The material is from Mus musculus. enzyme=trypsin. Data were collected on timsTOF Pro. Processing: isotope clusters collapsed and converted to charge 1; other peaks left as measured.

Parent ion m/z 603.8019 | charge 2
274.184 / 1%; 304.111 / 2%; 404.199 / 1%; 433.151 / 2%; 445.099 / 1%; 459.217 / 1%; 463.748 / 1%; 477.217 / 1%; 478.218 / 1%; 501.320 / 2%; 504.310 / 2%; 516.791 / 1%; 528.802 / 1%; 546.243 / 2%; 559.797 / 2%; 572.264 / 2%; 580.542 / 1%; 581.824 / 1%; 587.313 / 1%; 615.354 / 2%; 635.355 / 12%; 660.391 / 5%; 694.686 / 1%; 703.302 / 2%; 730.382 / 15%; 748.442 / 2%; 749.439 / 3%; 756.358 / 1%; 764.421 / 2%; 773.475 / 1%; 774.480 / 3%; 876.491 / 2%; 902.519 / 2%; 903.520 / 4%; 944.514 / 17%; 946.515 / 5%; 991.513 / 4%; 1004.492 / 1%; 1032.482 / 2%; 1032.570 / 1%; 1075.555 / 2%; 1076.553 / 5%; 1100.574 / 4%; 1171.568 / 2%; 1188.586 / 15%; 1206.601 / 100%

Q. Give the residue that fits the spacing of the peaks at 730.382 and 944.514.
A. Gap of 214.132 observed, consistent with residue mass 214.132 for lysine (K) with hydroxyisobutyrylation.

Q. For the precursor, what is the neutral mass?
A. 1205.589 Da, where the mass equals 2 times (m/z − 1.00728).

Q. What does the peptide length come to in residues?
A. It has 9 residues.

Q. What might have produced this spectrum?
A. MMK(hib)DNNLVR
Conf.: strong, 90%

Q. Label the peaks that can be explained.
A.
mz,ion
274.184,y2
477.217,b3
615.354,y5
730.382,y6
944.514,y7
1004.492,a8
1032.482,b8
1075.555,y8
1206.601,prec

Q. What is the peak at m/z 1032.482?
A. m/z 1032.482 is b8: the first 8 residues (MMKDNNLV), charge 1+.

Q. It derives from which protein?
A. Plasma membrane calcium-transporting ATPase 2 (Atp2b2, Q9R0K7), residues 429 to 437 (other genes whose proteins hold it: 3).